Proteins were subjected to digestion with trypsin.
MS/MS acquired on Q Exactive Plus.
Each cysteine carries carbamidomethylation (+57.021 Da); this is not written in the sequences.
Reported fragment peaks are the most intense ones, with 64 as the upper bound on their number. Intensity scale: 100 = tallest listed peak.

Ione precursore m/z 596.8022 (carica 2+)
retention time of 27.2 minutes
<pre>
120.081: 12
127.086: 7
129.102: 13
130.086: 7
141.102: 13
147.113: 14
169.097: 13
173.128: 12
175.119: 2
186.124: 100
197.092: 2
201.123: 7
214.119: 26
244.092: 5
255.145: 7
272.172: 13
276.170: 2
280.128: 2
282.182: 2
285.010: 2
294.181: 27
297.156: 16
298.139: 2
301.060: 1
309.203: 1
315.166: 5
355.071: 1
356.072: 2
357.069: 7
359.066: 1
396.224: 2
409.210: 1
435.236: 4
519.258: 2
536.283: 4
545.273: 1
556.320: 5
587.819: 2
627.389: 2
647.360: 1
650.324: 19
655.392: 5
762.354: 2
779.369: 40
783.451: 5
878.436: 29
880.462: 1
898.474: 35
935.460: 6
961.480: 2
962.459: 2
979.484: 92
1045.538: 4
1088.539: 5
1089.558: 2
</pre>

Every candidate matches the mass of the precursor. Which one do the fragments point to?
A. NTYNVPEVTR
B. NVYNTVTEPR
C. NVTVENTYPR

Select C (NVTVENTYPR). Ion matches (b and y): 2 for A, 4 for B and 10 for C.

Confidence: very strong
Annotation:
| m/z | ion |
|---|---|
| 175.119 | y1 |
| 272.172 | y2 |
| 435.236 | y3 |
| 536.283 | y4 |
| 650.324 | y5 |
| 779.369 | y6 |
| 878.436 | y7 |
| 979.484 | y8 |
| 214.119 | b2 |
| 315.166 | b3 |
| 255.145 | y2-NH3 |
| 519.258 | y4-NH3 |
| 961.480 | y8-H2O |
| 962.459 | y8-NH3 |
| 197.092 | b2-NH3 |
| 297.156 | b3-H2O |
| 298.139 | b3-NH3 |
| 396.224 | b4-H2O |
| 186.124 | a2 |
| 173.128 | int VT-CO |
| 201.123 | int VT |
| 244.092 | int EN |